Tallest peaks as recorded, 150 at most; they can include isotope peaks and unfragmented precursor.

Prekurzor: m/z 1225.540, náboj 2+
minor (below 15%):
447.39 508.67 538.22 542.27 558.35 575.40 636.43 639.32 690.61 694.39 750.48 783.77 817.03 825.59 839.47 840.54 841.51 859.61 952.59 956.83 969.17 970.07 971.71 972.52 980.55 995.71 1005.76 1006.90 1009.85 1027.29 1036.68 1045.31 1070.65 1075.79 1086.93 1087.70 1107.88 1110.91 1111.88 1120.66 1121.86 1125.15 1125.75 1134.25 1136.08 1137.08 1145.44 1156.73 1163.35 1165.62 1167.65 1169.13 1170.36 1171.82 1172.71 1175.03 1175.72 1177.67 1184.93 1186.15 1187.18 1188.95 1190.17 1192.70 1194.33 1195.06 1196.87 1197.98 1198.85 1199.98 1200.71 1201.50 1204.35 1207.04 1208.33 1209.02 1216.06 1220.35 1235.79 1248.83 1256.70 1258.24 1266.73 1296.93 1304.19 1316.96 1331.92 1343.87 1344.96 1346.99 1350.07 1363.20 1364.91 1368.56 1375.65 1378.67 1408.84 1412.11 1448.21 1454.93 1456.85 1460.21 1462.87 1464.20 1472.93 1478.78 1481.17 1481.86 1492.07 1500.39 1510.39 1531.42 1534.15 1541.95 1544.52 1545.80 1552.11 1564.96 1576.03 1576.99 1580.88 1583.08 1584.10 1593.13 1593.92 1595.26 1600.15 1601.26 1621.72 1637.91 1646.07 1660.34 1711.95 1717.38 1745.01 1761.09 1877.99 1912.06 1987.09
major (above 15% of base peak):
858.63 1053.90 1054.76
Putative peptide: DDNPPPSQQQQEDLPADQGGGEK, 0.98
Calculated mass: 2449.0630 Da | Share of listed intensity explained: 42% | Bond coverage: 6 of 22 | Organism: Selaginella moellendorffii | Measured neutral mass: 2449.065 Da | Residues the ladder does not order: P6-Q10, Q11-D13, P15-K23
Peak assignments: 858.63 is y9; 859.61 is y9 isotope; 971.71 is y10; 972.52 is y10 isotope; 1053.90 is y20++; 1107.88 is b10; 1110.91 is y21++; 1198.85 is y12-NH3; 1454.93 is y14-NH3; 1462.87 is b13-NH3; 1576.03 is b14-NH3; 1576.99 is b14-NH3 isotope; 1593.13 is b14; 1912.06 is y18

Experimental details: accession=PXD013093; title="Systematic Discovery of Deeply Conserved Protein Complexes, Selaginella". The sample material stems from Selaginella moellendorffii. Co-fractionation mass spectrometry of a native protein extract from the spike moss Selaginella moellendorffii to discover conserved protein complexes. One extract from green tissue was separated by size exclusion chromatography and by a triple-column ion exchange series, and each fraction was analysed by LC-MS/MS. The digesting enzyme was trypsin. Source instrument: Orbitrap Fusion Lumos. Low-resolution MS/MS; allow 0.5 m/z on fragment masses.